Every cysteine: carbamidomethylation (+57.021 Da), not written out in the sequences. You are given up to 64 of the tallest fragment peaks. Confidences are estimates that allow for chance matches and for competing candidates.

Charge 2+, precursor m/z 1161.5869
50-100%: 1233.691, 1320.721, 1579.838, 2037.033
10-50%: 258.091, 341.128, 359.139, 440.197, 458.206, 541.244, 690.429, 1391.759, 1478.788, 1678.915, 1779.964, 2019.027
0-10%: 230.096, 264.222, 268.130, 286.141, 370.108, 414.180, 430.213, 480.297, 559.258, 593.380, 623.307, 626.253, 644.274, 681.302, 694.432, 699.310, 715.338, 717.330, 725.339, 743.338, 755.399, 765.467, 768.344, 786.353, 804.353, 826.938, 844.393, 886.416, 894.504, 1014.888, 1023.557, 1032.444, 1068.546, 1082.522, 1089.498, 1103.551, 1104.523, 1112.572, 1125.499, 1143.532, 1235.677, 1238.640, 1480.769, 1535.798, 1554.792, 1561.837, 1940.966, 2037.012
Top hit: GEVPCTVTSASPLEEATLSELK(+4)
Posterior probability: 99%
Other candidates: none close
Theoretical neutral mass: 2321.1610 Da
Measured neutral mass: 2321.159 Da
Order not shown by the fragments: G1-E2, P4-C5, P12-L13, S19-E20, L21-K22
Matched peaks: int PC-CO (230.10) | int PC (258.09) | y2 (264.22) | b3-H2O (268.13) | b3 (286.14) | int PCT-H2O (341.13) | int PCT (359.14) | int VPCT (458.21) | y4 (480.30) | int PCTVT (559.26) | y5 (593.38) | b6-H2O (626.25) | b6 (644.27) | y6 (694.43) | b7-H2O (725.34) | b7 (743.34) | y7 (765.47) | b8 (844.39) | y8 (894.50) | y9 (1023.56) | y20^2+ (1068.55) | b11 (1089.50) | y11 (1233.69) | y12 (1320.72) | y13 (1391.76) | y14 (1478.79) | y15-H2O (1561.84) | y15 (1579.84) | y16 (1678.92) | y17 (1779.96) | y19-H2O (2019.03) | y19 (2037.03)

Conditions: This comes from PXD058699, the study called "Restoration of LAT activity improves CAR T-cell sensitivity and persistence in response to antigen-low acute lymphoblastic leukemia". Organism: Homo sapiens. The digest was prepared with trypsin. The measurements were made on Q Exactive HF-X. Note that fragments of known charge are reported as if singly charged.